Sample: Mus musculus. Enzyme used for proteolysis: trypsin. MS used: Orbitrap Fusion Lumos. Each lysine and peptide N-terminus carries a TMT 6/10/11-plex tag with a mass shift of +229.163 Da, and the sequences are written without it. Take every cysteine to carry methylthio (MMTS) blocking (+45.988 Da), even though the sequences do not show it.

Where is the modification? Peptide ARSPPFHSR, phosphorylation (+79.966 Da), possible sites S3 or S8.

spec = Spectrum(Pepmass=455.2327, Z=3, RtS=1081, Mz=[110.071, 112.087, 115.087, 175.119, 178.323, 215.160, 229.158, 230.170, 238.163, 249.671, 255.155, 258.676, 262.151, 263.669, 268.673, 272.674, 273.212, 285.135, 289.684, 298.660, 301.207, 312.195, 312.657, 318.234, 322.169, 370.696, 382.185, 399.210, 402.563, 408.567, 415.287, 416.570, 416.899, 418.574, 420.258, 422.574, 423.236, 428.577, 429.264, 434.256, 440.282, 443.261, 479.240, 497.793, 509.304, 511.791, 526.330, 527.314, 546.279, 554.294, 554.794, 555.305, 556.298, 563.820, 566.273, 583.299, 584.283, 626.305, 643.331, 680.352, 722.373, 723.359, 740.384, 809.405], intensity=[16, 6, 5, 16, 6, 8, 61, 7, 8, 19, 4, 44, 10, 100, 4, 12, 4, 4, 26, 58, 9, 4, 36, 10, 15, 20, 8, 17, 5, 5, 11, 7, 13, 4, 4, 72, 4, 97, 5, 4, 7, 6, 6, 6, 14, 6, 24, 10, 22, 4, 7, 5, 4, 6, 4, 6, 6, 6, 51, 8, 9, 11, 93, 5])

b3^2 at 312.657, y5 at 643.331 and y6 at 740.384 can be matched with the modification on S3, but not with it on S8. The answer is S3, corresponding to ARS(+79.97)PPFHSR.

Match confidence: firm, 99%
Fragment annotation: y1 at 175.119; y2 at 262.151; y3 at 399.210; y4 at 546.279; y5 at 643.331; y5^2 at 322.169; y6 at 740.384; y6^2 at 370.696; b1 at 301.207; b2^2 at 229.158; b3^2 at 312.657; y3-NH3 at 382.185; y5-NH3 at 626.305; y6-H2O at 722.373; y6-NH3 at 723.359; y7-H3PO4 at 809.405; b2-NH3 at 440.282; b3-H3PO4 at 526.330; b3-H3PO4^2 at 263.669; b4-H3PO4^2 at 312.195; b6-H3PO4^2 at 434.256; a1 at 273.212; prec-H3PO4^3 at 422.574; int. FH at 285.135; int. PPFH at 479.240; int. PPFHS at 566.273; imm. H at 110.071; imm. R-NH3 at 112.087; intact tag at 230.170